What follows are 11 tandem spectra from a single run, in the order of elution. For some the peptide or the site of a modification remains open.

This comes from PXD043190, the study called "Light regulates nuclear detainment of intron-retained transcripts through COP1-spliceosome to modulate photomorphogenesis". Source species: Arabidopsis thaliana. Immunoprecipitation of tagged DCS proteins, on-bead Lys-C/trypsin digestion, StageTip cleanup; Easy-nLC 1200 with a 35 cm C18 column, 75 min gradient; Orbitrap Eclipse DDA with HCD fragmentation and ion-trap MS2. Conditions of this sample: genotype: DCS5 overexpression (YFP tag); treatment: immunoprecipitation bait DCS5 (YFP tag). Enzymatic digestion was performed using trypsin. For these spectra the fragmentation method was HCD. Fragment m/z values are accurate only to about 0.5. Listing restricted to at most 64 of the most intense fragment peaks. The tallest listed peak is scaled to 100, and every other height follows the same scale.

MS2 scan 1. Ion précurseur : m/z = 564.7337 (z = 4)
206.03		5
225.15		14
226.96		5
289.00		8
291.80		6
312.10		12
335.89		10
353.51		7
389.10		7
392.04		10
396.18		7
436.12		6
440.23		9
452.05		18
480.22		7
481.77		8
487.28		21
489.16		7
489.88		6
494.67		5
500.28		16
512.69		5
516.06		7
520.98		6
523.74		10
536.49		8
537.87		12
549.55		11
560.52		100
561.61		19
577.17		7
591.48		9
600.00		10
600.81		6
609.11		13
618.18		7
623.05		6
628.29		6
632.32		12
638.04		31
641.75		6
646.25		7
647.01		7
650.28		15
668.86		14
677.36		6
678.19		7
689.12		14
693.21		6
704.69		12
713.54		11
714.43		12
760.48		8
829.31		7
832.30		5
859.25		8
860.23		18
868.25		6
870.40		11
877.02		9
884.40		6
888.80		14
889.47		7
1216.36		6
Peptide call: no reliable match
Neutral mass: 2254.906 Da

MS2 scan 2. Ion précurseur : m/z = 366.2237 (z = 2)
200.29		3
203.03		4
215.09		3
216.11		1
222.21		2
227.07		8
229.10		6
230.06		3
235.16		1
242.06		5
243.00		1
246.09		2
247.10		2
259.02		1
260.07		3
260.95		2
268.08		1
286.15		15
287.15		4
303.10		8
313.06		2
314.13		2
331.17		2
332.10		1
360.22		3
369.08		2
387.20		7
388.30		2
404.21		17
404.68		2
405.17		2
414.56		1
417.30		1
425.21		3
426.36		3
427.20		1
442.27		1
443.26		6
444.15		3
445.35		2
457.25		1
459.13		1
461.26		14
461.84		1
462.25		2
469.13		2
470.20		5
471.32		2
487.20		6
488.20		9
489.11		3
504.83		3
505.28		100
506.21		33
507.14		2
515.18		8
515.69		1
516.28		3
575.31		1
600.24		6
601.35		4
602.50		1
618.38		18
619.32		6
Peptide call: LLSVGSR
Est. probability: 0.45
Neutral mass: 730.433 Da
Labelled peaks: 505.28 y5, 506.21 y5 13C, 618.38 y6, 286.15 a3, 488.20 y5-NH3, 227.07 b2, 487.20 y5-H2O, 600.24 y6-H2O, 619.32 y6 13C, 470.20 b5, 489.11 y5-NH3 13C, 471.32 b5 13C

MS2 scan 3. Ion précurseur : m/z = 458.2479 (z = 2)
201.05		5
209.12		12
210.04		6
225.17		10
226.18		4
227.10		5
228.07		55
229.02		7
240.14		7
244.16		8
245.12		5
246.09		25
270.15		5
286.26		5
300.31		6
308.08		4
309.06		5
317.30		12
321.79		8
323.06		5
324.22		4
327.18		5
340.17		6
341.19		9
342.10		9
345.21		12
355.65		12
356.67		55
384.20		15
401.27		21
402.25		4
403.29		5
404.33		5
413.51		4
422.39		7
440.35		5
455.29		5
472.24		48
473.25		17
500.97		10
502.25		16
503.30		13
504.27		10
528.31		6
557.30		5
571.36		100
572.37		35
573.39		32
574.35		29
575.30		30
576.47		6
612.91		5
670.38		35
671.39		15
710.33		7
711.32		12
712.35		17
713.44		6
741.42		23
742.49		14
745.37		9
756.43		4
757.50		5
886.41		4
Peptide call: NIIDDVAR
Est. probability: 0.80
Neutral mass: 914.481 Da
Labelled peaks: 571.36 b5, 228.07 b2, 670.38 b6, 572.37 b5 13C, 575.30 y5, 246.09 y2, 741.42 b7, 401.27 y7^2+, 742.49 b7 13C, 345.21 y3, 341.19 b3, 576.47 y5 13C, 327.18 y3-H2O, 557.30 y5-H2O

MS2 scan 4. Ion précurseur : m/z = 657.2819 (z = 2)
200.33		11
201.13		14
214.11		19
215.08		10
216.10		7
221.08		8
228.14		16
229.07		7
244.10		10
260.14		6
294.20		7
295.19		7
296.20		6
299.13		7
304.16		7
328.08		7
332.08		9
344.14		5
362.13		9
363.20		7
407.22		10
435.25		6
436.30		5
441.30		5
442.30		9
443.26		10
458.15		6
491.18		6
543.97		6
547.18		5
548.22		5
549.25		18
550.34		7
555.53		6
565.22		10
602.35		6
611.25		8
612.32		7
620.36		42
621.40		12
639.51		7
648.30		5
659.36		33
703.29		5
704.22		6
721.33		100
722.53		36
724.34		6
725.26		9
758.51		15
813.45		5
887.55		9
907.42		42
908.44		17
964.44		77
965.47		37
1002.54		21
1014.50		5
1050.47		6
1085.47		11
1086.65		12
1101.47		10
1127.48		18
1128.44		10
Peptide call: not identified
Neutral mass: 1312.549 Da

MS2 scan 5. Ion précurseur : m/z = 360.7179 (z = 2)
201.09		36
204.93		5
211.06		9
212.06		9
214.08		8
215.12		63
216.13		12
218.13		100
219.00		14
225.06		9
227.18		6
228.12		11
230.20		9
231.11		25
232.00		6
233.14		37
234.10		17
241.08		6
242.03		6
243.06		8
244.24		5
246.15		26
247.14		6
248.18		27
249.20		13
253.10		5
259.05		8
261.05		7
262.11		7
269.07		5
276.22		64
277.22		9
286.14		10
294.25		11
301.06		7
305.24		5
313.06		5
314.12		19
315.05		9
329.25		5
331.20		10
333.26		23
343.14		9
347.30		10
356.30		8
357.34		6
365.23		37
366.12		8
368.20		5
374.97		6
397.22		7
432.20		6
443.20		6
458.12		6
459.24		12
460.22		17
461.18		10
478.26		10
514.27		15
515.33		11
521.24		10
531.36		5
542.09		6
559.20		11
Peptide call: no peptide assigned
Neutral mass: 719.421 Da

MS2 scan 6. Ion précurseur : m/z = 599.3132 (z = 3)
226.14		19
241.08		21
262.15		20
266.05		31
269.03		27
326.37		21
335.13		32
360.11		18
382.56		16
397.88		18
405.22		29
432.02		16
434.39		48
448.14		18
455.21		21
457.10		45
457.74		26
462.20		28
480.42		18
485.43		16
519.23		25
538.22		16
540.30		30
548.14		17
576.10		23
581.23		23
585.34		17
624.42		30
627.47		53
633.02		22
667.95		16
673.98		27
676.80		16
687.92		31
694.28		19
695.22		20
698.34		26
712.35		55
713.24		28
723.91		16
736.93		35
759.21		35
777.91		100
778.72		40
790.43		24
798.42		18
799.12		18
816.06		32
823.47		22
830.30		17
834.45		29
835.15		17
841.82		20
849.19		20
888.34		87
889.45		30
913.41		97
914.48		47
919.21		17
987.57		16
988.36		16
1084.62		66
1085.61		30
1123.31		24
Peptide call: KISDMHPVEIVDAVDK
Est. probability: 0.95
Modifications: none
Formula: C78H130N20O26S
Explained intensity: 36%
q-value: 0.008
Neutral mass: 1794.918 Da
Labelled peaks: 777.91 y14^2+, 888.34 y8, 1084.62 y10, 712.35 b6, 759.21 y7, 1085.61 y10 13C, 889.45 y8 13C, 834.45 y15^2+, 405.22 b7^2+, 713.24 b6 13C, 673.98 b12-H2O^2+, 519.23 b9^2+ or y14^3+, 576.10 b10^2+, 262.15 y2, 695.22 b6-NH3, 694.28 b6-H2O, 987.57 y9, 676.80 y12^2+, 432.02 y4

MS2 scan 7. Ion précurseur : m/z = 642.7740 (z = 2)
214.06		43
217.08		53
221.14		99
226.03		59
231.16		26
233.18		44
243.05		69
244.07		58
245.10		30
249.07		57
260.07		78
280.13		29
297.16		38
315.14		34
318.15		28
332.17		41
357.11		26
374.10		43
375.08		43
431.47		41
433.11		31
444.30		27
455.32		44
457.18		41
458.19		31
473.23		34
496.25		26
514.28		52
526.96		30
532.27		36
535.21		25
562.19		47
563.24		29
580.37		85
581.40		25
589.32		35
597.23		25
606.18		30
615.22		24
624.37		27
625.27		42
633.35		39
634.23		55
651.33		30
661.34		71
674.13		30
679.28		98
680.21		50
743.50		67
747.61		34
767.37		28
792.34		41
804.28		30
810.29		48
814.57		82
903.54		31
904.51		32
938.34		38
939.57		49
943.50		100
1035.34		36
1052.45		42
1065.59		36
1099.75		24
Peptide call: unknown
Neutral mass: 1283.533 Da

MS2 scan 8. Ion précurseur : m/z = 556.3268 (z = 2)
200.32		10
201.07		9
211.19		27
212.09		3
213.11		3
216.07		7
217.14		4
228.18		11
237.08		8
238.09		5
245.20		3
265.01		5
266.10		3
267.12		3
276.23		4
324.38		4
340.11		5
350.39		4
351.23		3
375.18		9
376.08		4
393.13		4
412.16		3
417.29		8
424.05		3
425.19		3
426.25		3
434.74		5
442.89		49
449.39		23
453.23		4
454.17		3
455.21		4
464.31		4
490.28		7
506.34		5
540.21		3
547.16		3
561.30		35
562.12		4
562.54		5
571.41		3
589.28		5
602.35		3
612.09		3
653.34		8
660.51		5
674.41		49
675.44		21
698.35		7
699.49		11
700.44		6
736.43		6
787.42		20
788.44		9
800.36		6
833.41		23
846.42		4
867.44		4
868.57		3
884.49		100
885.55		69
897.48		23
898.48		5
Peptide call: LNPGTGLKSKP
Est. probability: 0.45
Neutral mass: 1110.639 Da
Labelled peaks: 884.49 y9, 885.55 y9 13C, 442.89 y9^2+, 211.19 b2-NH3, 787.42 y8, 228.18 b2, 200.32 a2, 788.44 y8 13C, 653.34 b7, 867.44 y9-NH3, 540.21 b6

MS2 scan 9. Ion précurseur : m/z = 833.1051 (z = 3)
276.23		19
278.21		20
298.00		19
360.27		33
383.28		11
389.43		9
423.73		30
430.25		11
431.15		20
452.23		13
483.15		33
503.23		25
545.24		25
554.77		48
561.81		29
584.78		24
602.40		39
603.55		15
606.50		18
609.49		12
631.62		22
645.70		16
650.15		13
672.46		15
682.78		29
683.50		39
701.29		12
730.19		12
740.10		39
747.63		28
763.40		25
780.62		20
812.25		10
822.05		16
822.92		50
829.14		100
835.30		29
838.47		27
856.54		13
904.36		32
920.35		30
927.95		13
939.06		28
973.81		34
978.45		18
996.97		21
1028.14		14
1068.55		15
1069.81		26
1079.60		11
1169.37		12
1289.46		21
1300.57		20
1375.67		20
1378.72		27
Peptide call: unidentified
Neutral mass: 2496.293 Da

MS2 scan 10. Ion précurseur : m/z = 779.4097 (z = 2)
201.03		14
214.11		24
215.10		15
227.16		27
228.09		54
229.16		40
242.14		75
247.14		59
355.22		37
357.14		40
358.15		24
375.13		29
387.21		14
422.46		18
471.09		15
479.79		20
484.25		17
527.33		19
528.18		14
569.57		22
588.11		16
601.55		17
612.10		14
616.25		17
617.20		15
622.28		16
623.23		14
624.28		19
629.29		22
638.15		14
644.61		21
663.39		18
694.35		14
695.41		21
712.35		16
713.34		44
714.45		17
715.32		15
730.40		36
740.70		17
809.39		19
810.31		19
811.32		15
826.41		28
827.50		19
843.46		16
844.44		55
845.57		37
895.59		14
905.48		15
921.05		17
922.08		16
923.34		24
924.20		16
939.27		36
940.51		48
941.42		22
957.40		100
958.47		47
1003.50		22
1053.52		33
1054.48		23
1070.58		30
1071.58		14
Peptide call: unidentified
Neutral mass: 1556.805 Da

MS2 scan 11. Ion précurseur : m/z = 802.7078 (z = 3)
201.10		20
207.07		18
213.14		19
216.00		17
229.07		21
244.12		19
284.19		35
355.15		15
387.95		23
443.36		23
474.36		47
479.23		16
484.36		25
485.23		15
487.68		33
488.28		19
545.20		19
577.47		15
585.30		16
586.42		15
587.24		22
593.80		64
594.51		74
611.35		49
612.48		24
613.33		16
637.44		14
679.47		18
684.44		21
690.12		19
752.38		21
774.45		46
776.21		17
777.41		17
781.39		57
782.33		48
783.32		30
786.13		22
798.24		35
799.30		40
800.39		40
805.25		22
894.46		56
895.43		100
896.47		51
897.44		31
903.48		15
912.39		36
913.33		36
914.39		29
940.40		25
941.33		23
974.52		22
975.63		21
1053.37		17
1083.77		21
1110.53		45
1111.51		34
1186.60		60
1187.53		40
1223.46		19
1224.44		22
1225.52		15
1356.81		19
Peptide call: no confident match
Neutral mass: 2405.102 Da